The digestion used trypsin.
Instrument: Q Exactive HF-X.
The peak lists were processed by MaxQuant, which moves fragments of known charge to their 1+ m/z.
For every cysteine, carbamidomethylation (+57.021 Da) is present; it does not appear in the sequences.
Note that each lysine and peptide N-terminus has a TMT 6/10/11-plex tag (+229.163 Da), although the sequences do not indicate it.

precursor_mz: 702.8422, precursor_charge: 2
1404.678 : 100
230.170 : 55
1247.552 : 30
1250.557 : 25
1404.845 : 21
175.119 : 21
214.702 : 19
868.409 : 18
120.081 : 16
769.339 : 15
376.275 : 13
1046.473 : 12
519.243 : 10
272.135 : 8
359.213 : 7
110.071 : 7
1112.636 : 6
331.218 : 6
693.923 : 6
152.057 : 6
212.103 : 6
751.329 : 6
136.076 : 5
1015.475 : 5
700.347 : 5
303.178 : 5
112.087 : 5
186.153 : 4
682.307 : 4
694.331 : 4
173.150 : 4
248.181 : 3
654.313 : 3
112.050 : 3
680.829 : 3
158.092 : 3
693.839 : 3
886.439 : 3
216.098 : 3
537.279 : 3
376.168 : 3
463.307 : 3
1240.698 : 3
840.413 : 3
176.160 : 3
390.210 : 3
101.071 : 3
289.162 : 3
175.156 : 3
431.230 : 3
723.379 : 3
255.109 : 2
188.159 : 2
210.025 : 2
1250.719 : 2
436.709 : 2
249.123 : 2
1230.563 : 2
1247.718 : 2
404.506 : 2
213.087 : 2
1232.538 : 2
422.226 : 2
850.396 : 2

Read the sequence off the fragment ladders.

Neutral mass 1403.670 Da (precursor m/z 702.8422, 2+).

From the C-terminus, the y series, with water plus one proton (19.018) as its origin:
y1 175.119: +156.101 = R
y2 289.162: +114.043 = N
y3 390.210: +101.048 = T
y4 537.279: +147.069 = F
y6 723.379: +186.100 = a gap that may be S + V (this step gives no order)
y7 886.439: +163.060 = Y
y8 1046.473: +160.034 = C(+57.02)
Delta (MH+ - last y): 358.20 = E with the terminal +229.16

b ions, from the N-terminus, starting at a proton (1.007):
b1 359.213: +358.206 = E with the terminal +229.16
b2 519.243: +160.030 = C(+57.02)
b3 682.307: +163.064 = Y
b4 769.339: +87.032 = S
b5 868.409: +99.070 = V
b6 1015.475: +147.066 = F
b8 1230.563: +215.088 = a gap that may be N + T, or Q + S (this step gives no order)
From the end of the b ladder to the whole peptide (MH+, less water): 156.10 = R

Match = ECYSVFTNR, mass (calc.) = 1403.671 Da.

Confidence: high
Assignments: 112.087 (immonium R-NH3) | 120.081 (immonium F) | 136.076 (immonium Y) | 158.092 (y1-NH3) | 175.119 (y1) | 230.170 (whole tag) | 272.135 (y2-NH3) | 289.162 (y2) | 331.218 (a1) | 359.213 (b1) | 390.210 (y3) | 519.243 (b2) | 537.279 (y4) | 654.313 (a3) | 682.307 (b3) | 693.839 (precursor-H2O^2) | 694.331 (precursor-NH3^2) | 723.379 (y6) | 751.329 (b4-H2O) | 769.339 (b4) | 840.413 (a5) | 850.396 (b5-H2O) | 868.409 (b5) | 886.439 (y7) | 1015.475 (b6) | 1046.473 (y8) | 1230.563 (b8) | 1404.678 (precursor)